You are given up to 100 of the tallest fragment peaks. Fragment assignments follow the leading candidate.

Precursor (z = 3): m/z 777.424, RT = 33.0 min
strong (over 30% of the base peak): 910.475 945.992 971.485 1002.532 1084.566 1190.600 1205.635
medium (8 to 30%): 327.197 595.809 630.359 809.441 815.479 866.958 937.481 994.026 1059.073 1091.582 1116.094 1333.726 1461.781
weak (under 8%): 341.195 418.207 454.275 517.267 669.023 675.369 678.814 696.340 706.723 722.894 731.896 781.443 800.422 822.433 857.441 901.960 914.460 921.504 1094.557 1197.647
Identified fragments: 327.197 b_3; 418.207 y_4; 517.267 y_5; 630.359 y_6; 722.894 y_13-NH3^2; 800.422 y_15-H2O^2; 809.441 y_15^2; 815.479 y_8; 866.958 y_16^2; 901.960 y_17-NH3^2; 910.475 y_17^2; 937.481 y_18-NH3^2; 945.992 y_18^2; 994.026 y_19-NH3^2; 1002.532 y_19^2; 1059.073 y_20^2; 1091.582 y_10; 1116.094 y_21^2; 1205.635 y_11; 1333.726 y_12; 1461.781 y_13
Putative IDs:
- VNILASDGVQKNFEGKLVGADR (confidence 0.99)
Mods: none
Elemental formula: C101H168N30O33
Monoisotopic mass: 2329.2390 Da
Intensity explained: 71%
Bonds covered: 15 of 21
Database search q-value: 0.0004
Precursor neutral mass: 2329.250 Da
Order not shown by the fragments: G8-V9, F13-E14, G15-K16, G19-R22

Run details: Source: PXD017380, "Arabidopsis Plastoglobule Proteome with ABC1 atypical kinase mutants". Sampled organism(s): Arabidopsis thaliana. Experimental condition: strain: Col-0; time: 2.5 weeks growth; medium: soil, 16 hour photoperiod. The proteins underwent trypsin digestion. Acquisition instrument: Q Exactive.